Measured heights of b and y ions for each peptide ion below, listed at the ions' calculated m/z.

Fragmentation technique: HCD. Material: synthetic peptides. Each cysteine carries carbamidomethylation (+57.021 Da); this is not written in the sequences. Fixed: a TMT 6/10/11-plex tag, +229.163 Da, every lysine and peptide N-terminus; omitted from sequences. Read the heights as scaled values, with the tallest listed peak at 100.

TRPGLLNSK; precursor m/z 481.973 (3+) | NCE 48
244.163	17	b2(2+)
321.200	28	b4(2+)
331.218	60	b1
376.276	81	y1
377.742	13	b5(2+)
434.284	9	b6(2+)
463.308	98	y2
487.319	19	b2
491.306	13	b7(2+)
577.351	100	y3
641.393	11	b4
690.435	30	y4
754.477	15	b5
860.540	9	y6
957.593	11	y7
1068.636	6	b8

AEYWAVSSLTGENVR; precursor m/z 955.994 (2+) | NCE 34
175.119	77	y1
274.187	9	y2
301.207	43	b1
388.230	22	y3
430.250	100	b2
574.294	7	y5
593.313	71	b3
675.342	14	y6
779.393	45	b4
788.426	9	y7
850.430	71	b5
875.458	15	y8
949.498	46	b6
962.490	56	y9
1036.530	18	b7
1061.559	36	y10
1123.562	7	b8
1132.596	56	y11
1236.646	7	b9
1318.675	46	y12
1337.694	6	b10
1481.738	29	y13
1523.758	6	b12
1610.781	9	y14
1736.869	5	b14

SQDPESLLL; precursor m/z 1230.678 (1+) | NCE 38
317.202	15	b1
445.261	15	b2
560.288	100	b3
657.341	2	b4
786.383	13	b5
873.415	15	b6
986.499	6	b7
1099.583	3	b8

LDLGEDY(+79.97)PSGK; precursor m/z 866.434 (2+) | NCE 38
343.254	27	b1
376.276	21	y1
433.297	23	y2
458.281	100	b2
520.329	6	y3
571.365	18	b3
617.382	55	y4
628.387	14	b4
757.429	13	b5
860.412	27	y5
872.456	55	b6
975.439	7	y6
1115.486	11	b7
1161.503	9	y8
1274.587	9	y9
1356.592	2	b10
1389.614	4	y10

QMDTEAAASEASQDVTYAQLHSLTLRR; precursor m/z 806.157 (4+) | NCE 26
604.296	7	b3
705.344	7	b4
729.912	13	y12(2+)
779.447	27	y13(2+)
834.386	40	b5
836.960	40	y14(2+)
900.989	33	y15(2+)
905.424	33	b6
944.505	100	y16(2+)
976.461	33	b7
980.024	93	y17(2+)
1044.545	33	y18(2+)
1047.498	27	b8
1088.061	73	y19(2+)
1123.580	27	y20(2+)
1159.098	13	y21(2+)

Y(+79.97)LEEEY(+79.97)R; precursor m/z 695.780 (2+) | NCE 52
175.119	100	y1
418.149	53	y2
473.200	95	b1
547.191	9	y3
586.284	25	b2
676.234	3	y4
715.327	26	b3
844.369	6	b4

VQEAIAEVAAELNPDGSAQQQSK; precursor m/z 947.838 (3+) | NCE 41
329.239	11	b1
376.276	30	y1
457.297	5	b2
463.308	33	y2
586.340	25	b3
591.366	24	y3
637.831	5	y10(2+)
657.377	63	b4
719.425	22	y4
770.461	73	b5
841.498	48	b6
847.484	6	y5
918.521	13	y6
970.541	100	b7
1062.574	13	y8
1069.609	22	b8
1140.646	17	b9
1177.601	5	y9
1211.683	9	b10
1274.654	30	y10
1340.726	6	b11

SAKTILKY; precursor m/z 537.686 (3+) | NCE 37
317.202	24	b1
373.252	14	b3(2+)
388.239	19	b2
423.776	41	b4(2+)
480.318	81	b5(2+)
536.860	73	b6(2+)
539.339	69	y2
612.410	24	y6(2+)
647.929	54	y7(2+)
652.423	100	y3
765.507	34	y4
846.545	15	b4
866.555	41	y5
959.629	25	b5
1072.713	23	b6

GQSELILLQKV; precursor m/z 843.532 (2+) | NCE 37
287.192	21	b1
415.250	33	b2
475.344	49	y2
502.282	16	b3
631.325	80	b4
716.487	48	y4
744.409	83	b5
784.992	34	b10(2+)
829.571	62	y5
857.493	100	b6
942.655	22	y6
970.577	82	b7
1055.739	13	y7
1083.661	36	b8
1184.782	7	y8
1211.720	15	b9
1271.814	9	y9

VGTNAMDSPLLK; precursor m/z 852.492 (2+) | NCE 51
329.239	84	b1
376.276	75	y1
386.260	64	b2
487.308	42	b3
489.360	31	y2
601.351	100	b4
602.444	5	y3
672.388	44	b5
699.497	11	y4
786.529	3	y5
803.428	9	b6
918.455	31	b7
1005.487	4	b8

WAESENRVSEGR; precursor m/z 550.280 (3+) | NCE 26
232.140	100	y2
409.217	67	y7(2+)
517.255	67	y9(2+)
709.349	67	b10(2+)

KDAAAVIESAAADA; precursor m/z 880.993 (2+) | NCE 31
205.082	4	y2
276.119	2	y3
347.156	3	y4
564.363	36	b7(2+)
628.884	56	b8(2+)
672.400	63	b9(2+)
707.919	65	b10(2+)
743.438	100	b11(2+)
773.492	7	b3
778.956	34	b12(2+)
836.470	64	b13(2+)
915.566	6	b5
1014.635	14	b6
1127.719	8	b7
1256.761	7	b8
1343.793	4	b9
1414.831	4	b10